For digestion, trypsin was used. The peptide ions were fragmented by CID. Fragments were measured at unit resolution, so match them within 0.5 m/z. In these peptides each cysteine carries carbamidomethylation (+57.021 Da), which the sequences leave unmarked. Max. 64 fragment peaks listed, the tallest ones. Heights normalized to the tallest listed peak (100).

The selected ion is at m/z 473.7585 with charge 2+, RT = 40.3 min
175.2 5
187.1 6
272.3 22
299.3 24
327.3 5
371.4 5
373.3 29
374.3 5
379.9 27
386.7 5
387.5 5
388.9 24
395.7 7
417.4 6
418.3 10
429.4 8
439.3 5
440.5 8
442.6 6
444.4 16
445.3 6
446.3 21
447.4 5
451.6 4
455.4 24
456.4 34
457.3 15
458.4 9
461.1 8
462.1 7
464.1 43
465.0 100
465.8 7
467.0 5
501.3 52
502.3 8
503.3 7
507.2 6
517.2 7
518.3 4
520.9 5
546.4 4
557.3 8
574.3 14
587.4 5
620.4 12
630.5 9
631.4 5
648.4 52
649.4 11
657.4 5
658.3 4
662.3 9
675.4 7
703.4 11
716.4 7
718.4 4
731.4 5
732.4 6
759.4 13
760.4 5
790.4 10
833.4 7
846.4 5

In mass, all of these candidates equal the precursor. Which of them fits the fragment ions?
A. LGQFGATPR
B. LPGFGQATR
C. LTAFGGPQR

(A)
Matched b and y ion counts: 14 for A, 3 for B and 5 for C.

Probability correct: 99%
Identified fragments:
* 175.2 = y1
* 272.3 = y2
* 373.3 = y3
* 444.4 = y4
* 501.3 = y5
* 648.4 = y6
* 388.9 = y7^2
* 833.4 = y8
* 299.3 = b3
* 446.3 = b4
* 574.3 = b6
* 675.4 = b7
* 630.5 = y6-H2O
* 759.4 = y7-NH3
* 379.9 = y7-H2O^2
* 429.4 = b4-NH3
* 557.3 = b6-NH3
* 657.4 = b7-H2O
* 418.3 = a4
* 546.4 = a6
* 465.0 = precursor-H2O^2
* 374.3 = y3 13C
* 445.3 = y4 13C
* 447.4 = b4 13C
* 502.3 = y5 13C
* 649.4 = y6 13C
* 760.4 = y7-NH3 13C